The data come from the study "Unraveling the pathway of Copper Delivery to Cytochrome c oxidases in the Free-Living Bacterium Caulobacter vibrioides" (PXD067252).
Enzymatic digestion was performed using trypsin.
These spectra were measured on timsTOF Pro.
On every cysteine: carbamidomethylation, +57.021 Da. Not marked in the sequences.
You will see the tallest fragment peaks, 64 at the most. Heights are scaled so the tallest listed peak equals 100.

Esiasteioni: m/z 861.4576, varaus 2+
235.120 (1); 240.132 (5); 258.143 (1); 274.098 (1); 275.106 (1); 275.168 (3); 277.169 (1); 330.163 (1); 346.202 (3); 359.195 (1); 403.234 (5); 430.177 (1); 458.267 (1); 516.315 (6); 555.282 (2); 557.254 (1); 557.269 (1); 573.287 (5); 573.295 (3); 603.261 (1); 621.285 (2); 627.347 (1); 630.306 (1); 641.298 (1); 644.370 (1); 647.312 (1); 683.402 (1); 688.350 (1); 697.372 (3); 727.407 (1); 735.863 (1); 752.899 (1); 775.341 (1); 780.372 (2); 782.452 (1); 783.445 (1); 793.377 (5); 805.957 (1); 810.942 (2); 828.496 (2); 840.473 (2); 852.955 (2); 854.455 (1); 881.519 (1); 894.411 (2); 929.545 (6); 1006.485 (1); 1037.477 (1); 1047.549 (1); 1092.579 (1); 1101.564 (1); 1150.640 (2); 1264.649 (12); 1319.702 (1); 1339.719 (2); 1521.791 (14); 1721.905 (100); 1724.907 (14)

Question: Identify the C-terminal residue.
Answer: The residue is lysine (K).

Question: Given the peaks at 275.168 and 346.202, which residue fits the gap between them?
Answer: That is a gap of 71.034, so it matches alanine (A) (residue mass 71.037).

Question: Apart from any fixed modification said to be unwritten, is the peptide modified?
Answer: Modifications to report: none.

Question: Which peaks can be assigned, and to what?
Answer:
| m/z | ion |
|---|---|
| 258.143 | y3-NH3 |
| 275.168 | y3 |
| 330.163 | b3 |
| 346.202 | y4 |
| 403.234 | y5 |
| 458.267 | b4 |
| 516.315 | y6 |
| 555.282 | b5-H2O |
| 573.287 | b5 |
| 627.347 | y7-NH3 |
| 630.306 | b6 |
| 644.370 | y7 |
| 752.899 | b15++ |
| 793.377 | b7 |
| 810.942 | y16++ |
| 828.496 | y9 |
| 852.955 | prec-NH3++ |
| 894.411 | b8 |
| 929.545 | y10 |
| 1264.649 | y13 |
| 1319.702 | b12 |
| 1521.791 | y15 |
| 1721.905 | prec |

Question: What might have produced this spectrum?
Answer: TVEKDGYTALQLGAGAK [99%]

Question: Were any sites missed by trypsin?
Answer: 1 altogether: after K4.

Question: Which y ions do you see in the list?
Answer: y3, y4, y5, y6, y7, y9, y10, y13, y15 and y16.